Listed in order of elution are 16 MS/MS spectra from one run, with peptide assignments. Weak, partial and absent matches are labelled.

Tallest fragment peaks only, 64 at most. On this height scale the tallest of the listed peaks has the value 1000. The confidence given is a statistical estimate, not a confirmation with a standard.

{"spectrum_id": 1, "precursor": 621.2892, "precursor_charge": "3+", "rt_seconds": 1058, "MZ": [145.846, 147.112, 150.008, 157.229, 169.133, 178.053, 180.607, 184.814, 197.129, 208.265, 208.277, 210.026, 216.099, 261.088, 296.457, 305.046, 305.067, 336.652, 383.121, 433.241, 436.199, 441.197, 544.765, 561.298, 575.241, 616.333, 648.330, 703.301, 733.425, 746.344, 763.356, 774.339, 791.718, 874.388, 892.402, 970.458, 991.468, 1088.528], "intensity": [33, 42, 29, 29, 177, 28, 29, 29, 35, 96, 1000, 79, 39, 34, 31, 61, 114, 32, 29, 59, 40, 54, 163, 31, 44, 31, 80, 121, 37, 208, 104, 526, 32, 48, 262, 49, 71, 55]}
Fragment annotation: y1 = 147.112, int PV-28 = 169.133, int PV = 197.129, int SQ = 216.099, y4 = 433.241, b9(2+) = 436.199, int PVED = 441.197, y10(2+) = 544.765, y5 = 561.298, b5 = 575.241, y6 = 648.330, b7 = 703.301, a8 = 746.344, y7 = 763.356, b8 = 774.339, y8-18 = 874.388, y8 = 892.402, b10 = 970.458, y9 = 991.468, y10 = 1088.528
Matches:
#1 SSREDAGAPVEDSQGQTK (99%)
Formula: C73H120N24O33
Matched intensity: 56%
Specificity: one end was not made by the enzyme

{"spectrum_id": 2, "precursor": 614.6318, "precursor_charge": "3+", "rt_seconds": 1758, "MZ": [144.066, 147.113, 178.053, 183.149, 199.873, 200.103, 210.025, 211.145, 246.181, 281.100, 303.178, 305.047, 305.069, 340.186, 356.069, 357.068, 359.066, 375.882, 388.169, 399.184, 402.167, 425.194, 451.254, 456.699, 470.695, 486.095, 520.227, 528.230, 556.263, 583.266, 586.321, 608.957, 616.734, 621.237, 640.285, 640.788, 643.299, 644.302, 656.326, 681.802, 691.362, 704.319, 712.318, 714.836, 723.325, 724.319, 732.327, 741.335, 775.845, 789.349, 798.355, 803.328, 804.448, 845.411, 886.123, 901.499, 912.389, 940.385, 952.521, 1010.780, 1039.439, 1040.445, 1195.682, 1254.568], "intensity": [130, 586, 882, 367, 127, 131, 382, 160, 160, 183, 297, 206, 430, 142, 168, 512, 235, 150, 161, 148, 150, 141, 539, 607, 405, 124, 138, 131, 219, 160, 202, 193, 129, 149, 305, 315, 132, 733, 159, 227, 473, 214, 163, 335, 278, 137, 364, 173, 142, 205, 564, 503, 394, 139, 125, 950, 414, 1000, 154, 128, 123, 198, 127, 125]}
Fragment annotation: y1 = 147.113, int PL-28 = 183.149, int PL = 211.145, y2 = 246.181, int PLE = 340.186, b6(2+) = 402.167, y8(2+) = 451.254, b7(2+) = 470.695, b4 = 556.263, b10(2+) = 640.285, b10(2+) iso1 = 640.788, b5 = 643.299, b5 iso1 = 644.302, int PLETTN = 656.326, b11-18(2+) = 681.802, y6 = 691.362, b12-18(2+) = 732.327, b12(2+) = 741.335, b13-18(2+) = 789.349, b13(2+) = 798.355, b6 = 803.328, y7 = 804.448, y8 = 901.499, a7 = 912.389, b7 = 940.385
Matches:
#1 DRFHSC[Carbamidomethyl]HPLETTNVK as its M+1 isotope (99%)
Formula: C78H121N25O25S
Matched intensity: 53%

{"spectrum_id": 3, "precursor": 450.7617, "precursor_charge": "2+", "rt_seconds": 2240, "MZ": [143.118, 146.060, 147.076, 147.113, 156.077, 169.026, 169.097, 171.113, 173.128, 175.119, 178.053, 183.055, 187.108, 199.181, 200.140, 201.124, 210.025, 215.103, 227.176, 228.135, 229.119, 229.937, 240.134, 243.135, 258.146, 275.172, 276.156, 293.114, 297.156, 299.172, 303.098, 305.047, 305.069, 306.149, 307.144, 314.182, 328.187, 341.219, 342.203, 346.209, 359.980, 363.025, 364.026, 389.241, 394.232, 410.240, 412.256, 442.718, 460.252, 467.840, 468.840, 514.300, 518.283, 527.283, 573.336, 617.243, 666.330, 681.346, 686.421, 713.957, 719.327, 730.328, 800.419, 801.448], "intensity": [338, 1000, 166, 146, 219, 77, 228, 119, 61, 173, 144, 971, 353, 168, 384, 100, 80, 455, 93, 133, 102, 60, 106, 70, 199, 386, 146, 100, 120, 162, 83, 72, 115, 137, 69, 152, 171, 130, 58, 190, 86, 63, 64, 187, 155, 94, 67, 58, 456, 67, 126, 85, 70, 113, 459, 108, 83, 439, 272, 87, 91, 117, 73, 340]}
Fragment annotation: y1 = 147.076, a2 = 187.108, b2 = 215.103, y2-17 = 258.146, y2 = 275.172, int INA = 299.172, int NAK = 314.182, b3 = 328.187, int IIN = 341.219, int DII = 342.203, y3 = 346.209, int IINA = 412.256, y4 = 460.252, y5 = 573.336, y6 = 686.421, y7 = 801.448
Matches:
#1 VDIINAKQ (99%)
Formula: C39H69N11O13
Matched intensity: 34%
Specificity: one end was not made by the enzyme

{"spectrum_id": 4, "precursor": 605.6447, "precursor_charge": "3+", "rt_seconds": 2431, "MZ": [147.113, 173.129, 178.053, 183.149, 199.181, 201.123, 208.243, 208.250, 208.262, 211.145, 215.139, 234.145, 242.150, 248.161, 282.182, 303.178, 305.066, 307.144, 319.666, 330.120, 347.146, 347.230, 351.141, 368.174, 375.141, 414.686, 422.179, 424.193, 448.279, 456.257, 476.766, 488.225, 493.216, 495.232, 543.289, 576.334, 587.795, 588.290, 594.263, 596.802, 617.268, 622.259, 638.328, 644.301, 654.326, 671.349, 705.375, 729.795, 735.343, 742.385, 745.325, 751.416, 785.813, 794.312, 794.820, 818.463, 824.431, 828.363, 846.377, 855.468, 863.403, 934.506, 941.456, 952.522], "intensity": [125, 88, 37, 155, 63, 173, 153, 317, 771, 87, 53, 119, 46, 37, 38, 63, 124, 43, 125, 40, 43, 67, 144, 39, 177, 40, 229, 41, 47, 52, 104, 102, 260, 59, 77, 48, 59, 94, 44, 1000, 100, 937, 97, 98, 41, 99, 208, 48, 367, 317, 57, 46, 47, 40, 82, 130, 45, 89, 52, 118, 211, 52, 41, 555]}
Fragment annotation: y1 = 147.113, int PL-28 = 183.149, int PL = 211.145, int IQ = 242.150, y2 = 248.161, int PLA = 282.182, b3 = 351.141, b7(2+) = 368.174, b4 = 422.179, int AQSH = 424.193, y4 = 456.257, y9(2+) = 476.766, b5 = 493.216, y5 = 543.289, a6 = 594.263, b6 = 622.259, y6-17 = 654.326, y6 = 671.349, b7 = 735.343, y7 = 742.385, b8-17 = 846.377, y8 = 855.468, b8 = 863.403, y9-18 = 934.506, y9 = 952.522
Matches:
#1 [Formyl]-GQHAAEIQPLAQSHATK (85%)
Formula: C77H123N25O26
Matched intensity: 46%

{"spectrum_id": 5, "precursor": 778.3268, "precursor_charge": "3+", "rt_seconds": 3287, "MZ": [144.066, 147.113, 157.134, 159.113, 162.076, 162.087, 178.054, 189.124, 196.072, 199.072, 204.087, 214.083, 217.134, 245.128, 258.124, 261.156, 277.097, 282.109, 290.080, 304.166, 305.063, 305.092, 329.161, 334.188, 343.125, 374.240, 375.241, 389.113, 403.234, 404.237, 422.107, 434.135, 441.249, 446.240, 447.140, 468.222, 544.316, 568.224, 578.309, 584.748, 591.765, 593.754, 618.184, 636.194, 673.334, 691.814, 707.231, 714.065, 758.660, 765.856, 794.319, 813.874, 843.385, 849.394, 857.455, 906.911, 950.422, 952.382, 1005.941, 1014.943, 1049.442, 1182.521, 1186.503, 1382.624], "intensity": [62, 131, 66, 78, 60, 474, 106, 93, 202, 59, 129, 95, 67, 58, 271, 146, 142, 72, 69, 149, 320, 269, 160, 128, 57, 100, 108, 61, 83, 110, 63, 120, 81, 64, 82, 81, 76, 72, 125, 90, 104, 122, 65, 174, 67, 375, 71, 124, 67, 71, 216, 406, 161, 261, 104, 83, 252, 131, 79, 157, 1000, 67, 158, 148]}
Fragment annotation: y1 = 147.113, int PF-28 = 217.134, int PF = 245.128, a2 = 277.097, int C[Carbamidomethyl]E = 290.080, b2 = 305.092, int PVH = 334.188, b3 = 434.135, int PFPV = 441.249, y4 = 568.224, int PFPVH = 578.309, y10-18(2+) = 584.748, y10(2+) = 593.754, b5-18 = 618.184, b5 = 636.194, y12(2+) = 691.814, b6 = 707.231, y6 = 794.319, y14(2+) = 813.874, y15(2+) = 849.394, y16(2+) = 906.911, y17(2+) = 950.422, y8 = 952.382, y18-18(2+) = 1005.941, y18(2+) = 1014.943, y9 = 1049.442, y10 = 1186.503, y12 = 1382.624
Matches:
#1 [Carbamidomethyl]-SC[Carbamidomethyl]ESDAPFPVHPGTPEC[Carbamidomethyl]C[Carbamidomethyl]TK (85%)
Formula: C96H145N27O35S3
Matched intensity: 55%

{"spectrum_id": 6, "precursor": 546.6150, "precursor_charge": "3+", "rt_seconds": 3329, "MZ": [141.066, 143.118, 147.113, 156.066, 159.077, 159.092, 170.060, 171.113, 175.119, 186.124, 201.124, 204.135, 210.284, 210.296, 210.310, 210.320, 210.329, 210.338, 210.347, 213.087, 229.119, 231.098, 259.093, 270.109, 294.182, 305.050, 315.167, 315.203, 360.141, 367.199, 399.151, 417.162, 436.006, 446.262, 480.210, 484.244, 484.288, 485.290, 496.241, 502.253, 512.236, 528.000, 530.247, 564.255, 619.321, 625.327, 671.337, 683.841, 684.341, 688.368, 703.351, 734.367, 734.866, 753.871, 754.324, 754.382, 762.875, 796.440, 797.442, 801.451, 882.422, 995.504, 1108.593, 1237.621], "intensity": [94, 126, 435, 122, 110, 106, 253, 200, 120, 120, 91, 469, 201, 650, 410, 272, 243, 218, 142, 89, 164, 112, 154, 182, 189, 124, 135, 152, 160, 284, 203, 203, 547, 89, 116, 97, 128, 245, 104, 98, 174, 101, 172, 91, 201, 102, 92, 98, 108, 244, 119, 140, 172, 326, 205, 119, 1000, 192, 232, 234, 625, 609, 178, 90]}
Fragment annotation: int GT-18 = 141.066, a2 = 143.118, y1 = 147.113, int GT = 159.077, b2 = 171.113, y2-18 = 186.124, y2 = 204.135, int TE-18 = 213.087, int TE = 231.098, int EE = 259.093, int TEE = 360.141, y3 = 367.199, int GTEE = 417.162, y4 = 496.241, a5 = 502.253, b5-18 = 512.236, b5 = 530.247, y10(2+) = 619.321, b6-18 = 625.327, y11(2+) = 683.841, y11(2+) iso1 = 684.341, y12(2+) = 734.367, y12(2+) iso1 = 734.866, y13-18(2+) = 753.871, y6 = 754.324, y13(2+) = 762.875, y7 = 882.422, y8 = 995.504, y9 = 1108.593, y10 = 1237.621
Matches:
#1 IGTEEIIKEEEYGK (99%)
Formula: C72H116N16O27
Matched intensity: 51%
Specificity: one end was not made by the enzyme

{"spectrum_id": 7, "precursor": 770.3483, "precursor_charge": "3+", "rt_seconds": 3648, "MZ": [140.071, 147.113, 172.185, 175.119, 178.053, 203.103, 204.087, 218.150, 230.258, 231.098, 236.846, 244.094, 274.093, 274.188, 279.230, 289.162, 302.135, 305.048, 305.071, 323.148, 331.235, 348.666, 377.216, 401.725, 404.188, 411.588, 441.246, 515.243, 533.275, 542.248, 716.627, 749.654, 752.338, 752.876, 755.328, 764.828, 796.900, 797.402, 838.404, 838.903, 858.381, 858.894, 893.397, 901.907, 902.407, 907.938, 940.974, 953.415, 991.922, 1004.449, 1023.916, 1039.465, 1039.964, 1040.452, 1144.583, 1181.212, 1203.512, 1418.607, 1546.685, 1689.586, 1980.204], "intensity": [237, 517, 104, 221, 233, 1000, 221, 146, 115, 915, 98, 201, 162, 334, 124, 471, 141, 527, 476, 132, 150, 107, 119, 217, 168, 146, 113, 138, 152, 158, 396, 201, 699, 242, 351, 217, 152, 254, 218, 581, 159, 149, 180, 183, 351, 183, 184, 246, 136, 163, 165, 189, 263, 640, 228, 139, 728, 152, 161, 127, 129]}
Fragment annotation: y1 = 175.119, a2 = 203.103, b2 = 231.098, y2 = 289.162, b3 = 302.135, y3 = 404.188, y6 = 752.338, y13-17(2+) = 764.828, y15(2+) = 858.381, y16-17(2+) = 893.397, y16(2+) = 901.907, y16(2+) iso1 = 902.407, y8 = 953.415, y19(2+) = 1039.465, y19(2+) iso1 = 1039.964, y9 = 1040.452, y10 = 1203.512
Matches:
#1 TEAGFSGIQDVYSSNPNHDNR as its M+1 isotope (98%)
Formula: C96H142N30O37
Matched intensity: 42%

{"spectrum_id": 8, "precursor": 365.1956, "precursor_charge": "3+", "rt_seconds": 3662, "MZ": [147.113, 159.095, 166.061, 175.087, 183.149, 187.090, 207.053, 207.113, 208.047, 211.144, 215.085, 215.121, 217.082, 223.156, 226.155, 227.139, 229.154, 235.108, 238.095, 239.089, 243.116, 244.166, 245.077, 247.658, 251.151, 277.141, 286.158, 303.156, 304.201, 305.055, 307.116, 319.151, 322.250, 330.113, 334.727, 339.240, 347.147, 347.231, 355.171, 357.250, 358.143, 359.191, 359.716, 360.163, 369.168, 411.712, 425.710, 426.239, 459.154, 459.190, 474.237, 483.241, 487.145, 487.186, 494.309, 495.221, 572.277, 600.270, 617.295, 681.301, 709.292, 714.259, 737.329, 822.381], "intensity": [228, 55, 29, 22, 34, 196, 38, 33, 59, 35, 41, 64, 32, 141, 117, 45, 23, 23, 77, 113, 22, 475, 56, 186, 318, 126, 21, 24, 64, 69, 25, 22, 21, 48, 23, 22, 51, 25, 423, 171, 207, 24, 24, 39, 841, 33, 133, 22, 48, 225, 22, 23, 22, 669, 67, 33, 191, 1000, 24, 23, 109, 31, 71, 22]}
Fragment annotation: y1 = 147.113, int LP-28 = 183.149, int LP = 211.144, int LH-28 = 223.156, y2-18 = 226.155, y2-17 = 227.139, b2-18 = 243.116, y2 = 244.166, y4(2+) = 247.658, int LH = 251.151, y5(2+) = 304.201, y3-18 = 339.240, y3 = 357.250, b3 = 358.143, precursor-18(3+) = 359.191, y6-18(2+) = 359.716, b6-18(2+) = 360.163, b6(2+) = 369.168, b7(2+) = 425.710, a4 = 459.190, b8(2+) = 474.237, b4 = 487.186, y4 = 494.309, a5 = 572.277, b5 = 600.270, b6 = 737.329
Matches:
#1 M[Oxidation]ID[Dehydrated]ELHLPK (35%)
#2 M[Oxidation]IDE[Dehydrated]LHLPK (35%)

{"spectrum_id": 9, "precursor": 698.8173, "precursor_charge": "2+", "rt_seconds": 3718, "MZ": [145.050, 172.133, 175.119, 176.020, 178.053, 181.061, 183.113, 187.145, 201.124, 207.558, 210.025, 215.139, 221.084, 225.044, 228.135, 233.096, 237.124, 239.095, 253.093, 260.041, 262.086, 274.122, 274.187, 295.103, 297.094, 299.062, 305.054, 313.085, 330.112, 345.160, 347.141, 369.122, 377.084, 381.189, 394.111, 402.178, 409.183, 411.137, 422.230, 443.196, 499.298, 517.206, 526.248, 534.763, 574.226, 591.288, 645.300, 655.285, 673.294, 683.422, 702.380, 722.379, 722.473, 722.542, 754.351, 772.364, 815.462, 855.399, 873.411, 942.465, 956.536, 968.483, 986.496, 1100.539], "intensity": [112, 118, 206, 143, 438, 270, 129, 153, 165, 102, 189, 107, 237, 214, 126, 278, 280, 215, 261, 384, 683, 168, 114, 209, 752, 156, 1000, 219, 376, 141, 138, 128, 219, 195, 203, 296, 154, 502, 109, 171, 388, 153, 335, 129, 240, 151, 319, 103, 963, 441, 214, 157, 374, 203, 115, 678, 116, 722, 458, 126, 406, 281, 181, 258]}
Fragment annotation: y2-64 = 233.096, a2 = 237.124, y2 = 297.094, y3-64 = 347.141, y3-17 = 394.111, b3 = 402.178, int HDGV = 409.183, y3 = 411.137, b4 = 517.206, b5 = 574.226, a6 = 645.300, b6-18 = 655.285, b6 = 673.294, b7-18 = 754.351, b7 = 772.364, b8-18 = 855.399, b8 = 873.411, b9-18 = 968.483, b9 = 986.496, b10 = 1100.539
Matches:
#1 TYHDGVVTINM[Oxidation]M (70%)
#2 TYHDGVVTINMM[Oxidation] (30%)

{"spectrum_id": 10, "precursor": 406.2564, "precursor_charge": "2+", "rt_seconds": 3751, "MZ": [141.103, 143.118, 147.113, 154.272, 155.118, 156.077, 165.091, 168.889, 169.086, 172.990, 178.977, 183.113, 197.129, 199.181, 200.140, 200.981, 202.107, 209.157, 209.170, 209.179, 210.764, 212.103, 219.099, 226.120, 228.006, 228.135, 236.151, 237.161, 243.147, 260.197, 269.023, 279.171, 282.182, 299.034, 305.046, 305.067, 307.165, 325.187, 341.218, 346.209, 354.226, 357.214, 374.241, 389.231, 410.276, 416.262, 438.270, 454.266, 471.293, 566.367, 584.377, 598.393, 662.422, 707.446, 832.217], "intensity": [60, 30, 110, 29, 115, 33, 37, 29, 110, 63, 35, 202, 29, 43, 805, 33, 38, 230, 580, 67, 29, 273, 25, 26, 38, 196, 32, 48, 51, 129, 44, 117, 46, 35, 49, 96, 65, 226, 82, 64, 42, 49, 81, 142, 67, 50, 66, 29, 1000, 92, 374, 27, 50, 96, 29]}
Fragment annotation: y1 = 147.113, a2 = 200.140, int PN = 212.103, b2 = 228.135, y4(2+) = 236.151, y2 = 260.197, int LPN = 325.187, b3 = 341.218, y3-17 = 357.214, y3 = 374.241, a4 = 410.276, b4 = 438.270, y4-17 = 454.266, y4 = 471.293, y5 = 584.377
Matches:
#1 NLLPNIK (98%)
Formula: C37H66N10O10
Matched intensity: 54%
Specificity: one end was not made by the enzyme

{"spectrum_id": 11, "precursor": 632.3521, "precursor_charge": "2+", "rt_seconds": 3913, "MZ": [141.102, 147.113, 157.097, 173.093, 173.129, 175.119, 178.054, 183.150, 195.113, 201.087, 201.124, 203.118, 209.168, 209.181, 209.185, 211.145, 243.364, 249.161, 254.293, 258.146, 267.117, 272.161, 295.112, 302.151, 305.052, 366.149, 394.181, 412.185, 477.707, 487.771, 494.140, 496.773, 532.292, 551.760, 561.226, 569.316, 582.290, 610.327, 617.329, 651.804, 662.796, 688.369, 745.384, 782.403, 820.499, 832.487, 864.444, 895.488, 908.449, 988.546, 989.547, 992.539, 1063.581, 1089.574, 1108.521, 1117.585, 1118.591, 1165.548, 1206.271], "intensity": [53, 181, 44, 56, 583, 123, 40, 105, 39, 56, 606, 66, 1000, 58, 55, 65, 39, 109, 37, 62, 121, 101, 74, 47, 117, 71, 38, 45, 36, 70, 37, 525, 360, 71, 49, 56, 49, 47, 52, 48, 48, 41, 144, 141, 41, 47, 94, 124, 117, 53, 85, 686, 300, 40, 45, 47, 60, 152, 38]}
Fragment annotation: y1 = 147.113, int VG = 157.097, a2 = 173.129, int PL-28 = 183.150, b2 = 201.124, int PL = 211.145, int TVG = 258.146, b3 = 272.161, y9-18(2+) = 487.771, y9(2+) = 496.773, y10(2+) = 532.292, y5 = 582.290, y7 = 782.403, b9-18 = 820.499, y8 = 895.488, y9 = 992.539, y10 = 1063.581, b11 = 1117.585, b11 iso1 = 1118.591
Matches:
#1 SLAPLTVGVQEK with a sodium ion in place of a proton (+21.982 Da) (unlocalised) (90%)

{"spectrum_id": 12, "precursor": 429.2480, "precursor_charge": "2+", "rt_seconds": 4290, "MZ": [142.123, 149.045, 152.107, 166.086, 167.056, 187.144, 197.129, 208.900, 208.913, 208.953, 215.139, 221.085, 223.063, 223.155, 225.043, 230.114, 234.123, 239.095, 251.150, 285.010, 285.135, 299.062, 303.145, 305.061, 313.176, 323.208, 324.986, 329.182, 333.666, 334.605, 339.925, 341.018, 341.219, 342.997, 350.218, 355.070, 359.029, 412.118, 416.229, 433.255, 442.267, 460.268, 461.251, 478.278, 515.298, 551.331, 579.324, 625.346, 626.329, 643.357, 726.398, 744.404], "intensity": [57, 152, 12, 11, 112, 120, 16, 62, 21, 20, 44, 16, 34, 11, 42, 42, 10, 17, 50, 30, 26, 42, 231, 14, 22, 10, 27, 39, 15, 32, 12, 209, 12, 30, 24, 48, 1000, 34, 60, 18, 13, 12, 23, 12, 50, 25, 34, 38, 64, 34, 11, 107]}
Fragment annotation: y1 = 166.086, a2 = 187.144, b2-18 = 197.129, b2 = 215.139, y2-18 = 285.135, y2 = 303.145, int TQV = 329.182, int QVL = 341.219, int VLH = 350.218, y3 = 416.229, b4 = 442.267, int QVLH = 478.278, y4 = 515.298, y5-17 = 626.329, y5 = 643.357, y6-18 = 726.398, y6 = 744.404
Matches:
#1 ITQVLHF (99%)
Formula: C41H64N10O10
Matched intensity: 27%
Specificity: one end was not made by the enzyme

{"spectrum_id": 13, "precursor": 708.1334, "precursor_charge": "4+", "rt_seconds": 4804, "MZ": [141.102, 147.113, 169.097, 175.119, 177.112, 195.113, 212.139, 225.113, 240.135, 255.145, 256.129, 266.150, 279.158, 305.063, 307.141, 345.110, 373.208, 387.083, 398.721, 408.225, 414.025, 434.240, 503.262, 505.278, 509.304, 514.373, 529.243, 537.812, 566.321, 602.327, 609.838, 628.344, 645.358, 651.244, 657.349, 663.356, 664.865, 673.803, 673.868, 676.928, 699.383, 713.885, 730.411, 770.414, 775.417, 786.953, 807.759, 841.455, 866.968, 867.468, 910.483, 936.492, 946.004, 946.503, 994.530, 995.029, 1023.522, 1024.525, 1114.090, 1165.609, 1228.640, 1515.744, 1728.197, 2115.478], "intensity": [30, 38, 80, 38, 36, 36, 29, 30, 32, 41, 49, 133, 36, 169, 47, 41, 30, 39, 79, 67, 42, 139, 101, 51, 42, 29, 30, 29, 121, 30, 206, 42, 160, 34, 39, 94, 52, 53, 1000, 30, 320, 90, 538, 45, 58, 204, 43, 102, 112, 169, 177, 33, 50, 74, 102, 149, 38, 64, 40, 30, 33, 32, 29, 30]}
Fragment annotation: int AP-28 = 141.102, int AP = 169.097, y1 = 175.119, int PP = 195.113, a3 = 212.139, b3 = 240.135, y2-17 = 255.145, int PAS = 256.129, int APP = 266.150, b5 = 408.225, int PPPAA = 434.240, b6 = 505.278, y9(2+) = 509.304, int PASC[Carbamidomethyl]L = 529.243, y10(2+) = 537.812, y11(2+) = 566.321, b7 = 602.327, y12(2+) = 609.838, y13(2+) = 645.358, y20(3+) = 663.356, y14-18(2+) = 664.865, y14(2+) = 673.868, b8 = 699.383, y15(2+) = 730.411, b9 = 770.414, y24(3+) = 775.417, y16(2+) = 786.953, y25(3+) = 807.759, b10 = 841.455, y17(2+) = 866.968, y17(2+) iso1 = 867.468, y18(2+) = 910.483, y19(2+) = 946.004, y19(2+) iso1 = 946.503, y20(2+) = 994.530, y20(2+) iso1 = 995.029, b23-17(2+) = 1024.525, y23(2+) = 1114.090
Matches:
#1 AAPPAPPPAAPASC[Carbamidomethyl]LLGASGGPRPQPGLPR as its M+1 isotope (99%)
Formula: C125H202N38O35S
Matched intensity: 79%

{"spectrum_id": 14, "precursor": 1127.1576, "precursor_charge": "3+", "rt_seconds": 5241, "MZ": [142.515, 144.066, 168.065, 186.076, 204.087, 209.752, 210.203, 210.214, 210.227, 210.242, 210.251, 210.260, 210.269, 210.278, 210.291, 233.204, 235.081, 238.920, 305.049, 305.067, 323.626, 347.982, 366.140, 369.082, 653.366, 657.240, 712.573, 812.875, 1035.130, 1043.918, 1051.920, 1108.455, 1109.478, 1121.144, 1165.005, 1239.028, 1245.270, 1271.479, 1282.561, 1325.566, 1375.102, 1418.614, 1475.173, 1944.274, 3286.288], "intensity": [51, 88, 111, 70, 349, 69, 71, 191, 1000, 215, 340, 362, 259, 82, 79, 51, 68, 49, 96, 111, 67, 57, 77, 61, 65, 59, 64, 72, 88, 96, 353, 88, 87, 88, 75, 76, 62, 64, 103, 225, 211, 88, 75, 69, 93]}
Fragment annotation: y28(3+) = 1035.130, y18(2+) = 1051.920, y19(2+) = 1108.455, precursor-17(3+) = 1121.144, y20(2+) = 1165.005, y11 = 1271.479, y23(2+) = 1325.566, y24(2+) = 1375.102, y25(2+) = 1418.614, y26(2+) = 1475.173
Matches:
#1 C[Carbamidomethyl]DGPLSVSSFILPHRPDNDESC[Carbamidomethyl]NSSEDESK as its M+1 isotope (90%)
Formula: C137H212N40O56S2
Matched intensity: 22%

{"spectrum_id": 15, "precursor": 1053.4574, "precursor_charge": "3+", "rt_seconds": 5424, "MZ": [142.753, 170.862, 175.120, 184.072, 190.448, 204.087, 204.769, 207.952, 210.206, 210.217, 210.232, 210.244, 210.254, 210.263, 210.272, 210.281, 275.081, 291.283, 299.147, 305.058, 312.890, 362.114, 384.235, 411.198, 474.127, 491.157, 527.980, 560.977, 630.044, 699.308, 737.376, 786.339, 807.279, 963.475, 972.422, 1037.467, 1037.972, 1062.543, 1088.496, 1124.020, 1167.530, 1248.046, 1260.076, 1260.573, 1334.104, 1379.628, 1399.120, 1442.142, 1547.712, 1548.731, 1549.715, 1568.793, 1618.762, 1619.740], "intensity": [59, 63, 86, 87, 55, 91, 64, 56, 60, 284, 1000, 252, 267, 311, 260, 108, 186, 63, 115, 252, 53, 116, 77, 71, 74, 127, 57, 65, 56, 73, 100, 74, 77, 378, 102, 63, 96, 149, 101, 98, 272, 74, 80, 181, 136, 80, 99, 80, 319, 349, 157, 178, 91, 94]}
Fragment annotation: y1 = 175.120, b2 = 275.081, b3 = 362.114, b4-17 = 474.127, b4 = 491.157, y6 = 737.376, b6-17 = 807.279, y8 = 963.475, y20(2+) = 1037.467, y20(2+) iso1 = 1037.972, y9 = 1062.543, y24(2+) = 1260.076, y24(2+) iso1 = 1260.573, y12 = 1379.628, y14 = 1547.712, y15 = 1618.762
Matches:
#1 C[Carbamidomethyl]NSEFWSATSSGSHAPASDDVPEFC[Carbamidomethyl]AALR as its M+2 isotope (90%)
Formula: C133H194N38O48S2
Matched intensity: 28%

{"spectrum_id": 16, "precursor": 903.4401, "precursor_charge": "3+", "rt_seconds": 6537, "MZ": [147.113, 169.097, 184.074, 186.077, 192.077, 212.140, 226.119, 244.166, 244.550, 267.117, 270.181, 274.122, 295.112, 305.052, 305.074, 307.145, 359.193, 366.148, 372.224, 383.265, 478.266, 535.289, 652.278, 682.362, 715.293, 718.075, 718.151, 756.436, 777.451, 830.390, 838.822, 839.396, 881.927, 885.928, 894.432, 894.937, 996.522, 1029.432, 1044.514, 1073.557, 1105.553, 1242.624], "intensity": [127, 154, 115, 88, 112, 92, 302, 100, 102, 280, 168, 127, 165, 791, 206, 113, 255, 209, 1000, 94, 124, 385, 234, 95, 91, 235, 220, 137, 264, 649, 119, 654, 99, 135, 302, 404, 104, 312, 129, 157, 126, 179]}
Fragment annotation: y1 = 147.113, a2 = 267.117, b2 = 295.112, b3 = 366.148, y3 = 372.224, y4 = 535.289, b6 = 652.278, int PPTLC[Carbamidomethyl]L = 682.362, y10 = 1242.624
Matches:
#1 MYASQAPPTLC[Carbamidomethyl]LMGNYLM[Oxidation]IYPQK as its M+2 isotope (90%)
Formula: C121H188N28O34S4
Matched intensity: 27%

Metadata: Material from Mus musculus was analysed. Sample conditions: material: cerebrospinal fluid. Enzymatic digestion was performed using trypsin. Acquisition: HCD on Q Exactive HF.